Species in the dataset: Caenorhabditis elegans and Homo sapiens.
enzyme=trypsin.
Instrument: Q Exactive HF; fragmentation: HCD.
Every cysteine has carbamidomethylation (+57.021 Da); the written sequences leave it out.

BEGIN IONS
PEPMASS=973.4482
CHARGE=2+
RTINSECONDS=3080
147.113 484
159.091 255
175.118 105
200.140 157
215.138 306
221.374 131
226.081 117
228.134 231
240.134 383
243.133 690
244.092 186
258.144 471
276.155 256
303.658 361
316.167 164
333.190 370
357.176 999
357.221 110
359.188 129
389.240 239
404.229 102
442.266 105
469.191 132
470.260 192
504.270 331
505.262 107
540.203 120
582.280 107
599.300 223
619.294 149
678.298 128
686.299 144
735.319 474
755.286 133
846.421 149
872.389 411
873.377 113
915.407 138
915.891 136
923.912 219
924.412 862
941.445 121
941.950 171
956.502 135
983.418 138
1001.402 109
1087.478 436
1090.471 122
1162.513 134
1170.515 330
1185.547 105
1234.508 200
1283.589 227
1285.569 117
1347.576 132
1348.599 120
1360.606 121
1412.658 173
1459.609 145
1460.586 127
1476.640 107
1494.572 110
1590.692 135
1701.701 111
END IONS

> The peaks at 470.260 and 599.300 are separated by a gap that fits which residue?
The gap comes to 129.040. The residue that fits is glutamate (E), residue mass 129.043.

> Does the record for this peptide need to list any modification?
Yes; oxidation on M7.

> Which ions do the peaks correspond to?
147.113 -> y1; 333.190 -> y2; 404.229 -> y3; 678.298 -> y5; 735.319 -> y6; 872.389 -> y7; 1087.478 -> y9; 1234.508 -> y10; 1347.576 -> y11; 1476.640 -> y12; 243.133 -> b2; 357.176 -> b3; 470.260 -> b4; 599.300 -> b5; 316.167 -> y2-NH3; 983.418 -> y8-NH3; 1170.515 -> y10-CH4SO; 1283.589 -> y11-CH4SO; 1459.609 -> y12-NH3; 582.280 -> b5-NH3; 215.138 -> a2; 442.266 -> a4; 941.445 -> precursor-CH4SO 2+; 200.140 -> internal NL-CO; 226.081 -> internal EN-H2O; 228.134 -> internal NL; 244.092 -> internal EN; 159.091 -> immonium W; 941.950 -> precursor-CH4SO 2+ 13C

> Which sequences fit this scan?
* IENLELM(ox)SQHGCNAWK | very strong

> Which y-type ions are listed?
y1, y2, y3, y5, y6, y7, y9, y10, y11 and y12.